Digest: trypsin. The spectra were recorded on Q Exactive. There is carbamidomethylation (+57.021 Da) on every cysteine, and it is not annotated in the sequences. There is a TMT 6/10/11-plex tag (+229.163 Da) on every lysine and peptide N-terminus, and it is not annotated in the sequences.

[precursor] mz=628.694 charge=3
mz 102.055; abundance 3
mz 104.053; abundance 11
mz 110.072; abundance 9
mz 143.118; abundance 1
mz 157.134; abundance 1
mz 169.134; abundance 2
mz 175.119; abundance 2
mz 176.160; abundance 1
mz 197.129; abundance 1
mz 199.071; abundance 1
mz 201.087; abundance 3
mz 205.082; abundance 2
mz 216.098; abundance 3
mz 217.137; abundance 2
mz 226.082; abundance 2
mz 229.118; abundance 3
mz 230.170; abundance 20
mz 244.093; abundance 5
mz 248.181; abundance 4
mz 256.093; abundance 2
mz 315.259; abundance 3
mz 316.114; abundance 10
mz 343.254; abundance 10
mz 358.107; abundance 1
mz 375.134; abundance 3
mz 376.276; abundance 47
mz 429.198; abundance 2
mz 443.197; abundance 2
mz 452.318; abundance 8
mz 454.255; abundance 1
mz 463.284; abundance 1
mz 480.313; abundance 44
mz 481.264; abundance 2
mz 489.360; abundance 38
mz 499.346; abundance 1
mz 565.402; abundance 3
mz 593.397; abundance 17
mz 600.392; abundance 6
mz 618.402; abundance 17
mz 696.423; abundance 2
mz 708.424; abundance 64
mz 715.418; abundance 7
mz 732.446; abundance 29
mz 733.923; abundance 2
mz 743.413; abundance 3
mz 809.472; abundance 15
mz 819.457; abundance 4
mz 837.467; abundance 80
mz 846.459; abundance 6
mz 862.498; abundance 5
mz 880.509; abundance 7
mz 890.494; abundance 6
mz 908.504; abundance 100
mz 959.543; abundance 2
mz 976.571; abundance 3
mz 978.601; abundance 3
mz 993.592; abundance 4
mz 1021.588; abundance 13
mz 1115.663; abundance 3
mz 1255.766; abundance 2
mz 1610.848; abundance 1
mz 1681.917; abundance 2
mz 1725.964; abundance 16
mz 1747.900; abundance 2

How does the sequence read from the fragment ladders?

The uncharged mass of the precursor at m/z 628.694 (3+) is 1883.060 Da.

Here is the y series, read from the C-terminus and starting from water plus a proton (19.018):
y1 376.276: +357.258 = K(+229.16)
y2 489.360: +113.084 = L/I
y3 618.402: +129.042 = E
y4 732.446: +114.044 = N
y6 976.571: +244.125 = perhaps F + P, or L/I + M (order unknown)
Interval from the last y ion to the full peptide (MH+): 907.50 = a gap that this step does not resolve

Starting from a proton (1.007), the b series reads from the N-terminus:
b1 343.254: +342.247 = L/I with the terminal +229.16
b2 480.313: +137.059 = H
b3 593.397: +113.084 = L/I
b4 708.424: +115.027 = D
b5 837.467: +129.043 = E
b6 908.504: +71.037 = A
b7 1021.588: +113.084 = L/I

Between the cleavages of b 1021.588 and y 732.446, by the precursor mass: 131.04 = M

The sequence assigned to this spectrum is LHIDEALMNELK, and its computed mass is 1883.059 Da. The ladders do not distinguish L from I.

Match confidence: secure
Ions assigned:
102.055: immonium E
104.053: immonium M
110.072: immonium H
201.087: EA internal
216.098: NE-CO internal
226.082: NE-H2O internal
229.118: ID internal
230.170: whole tag
244.093: NE internal
315.259: a1
316.114: DEA internal
343.254: b1
375.134: MNE internal
376.276: y1
429.198: IDEA internal
452.318: a2
480.313: b2
489.360: y2
565.402: a3
593.397: b3
600.392: y3-H2O
618.402: y3
708.424: b4
715.418: y4-NH3
732.446: y4
809.472: a5
819.457: b5-H2O
837.467: b5
846.459: y5-NH3
880.509: a6
890.494: b6-H2O
908.504: b6
959.543: y6-NH3
976.571: y6
993.592: a7
1021.588: b7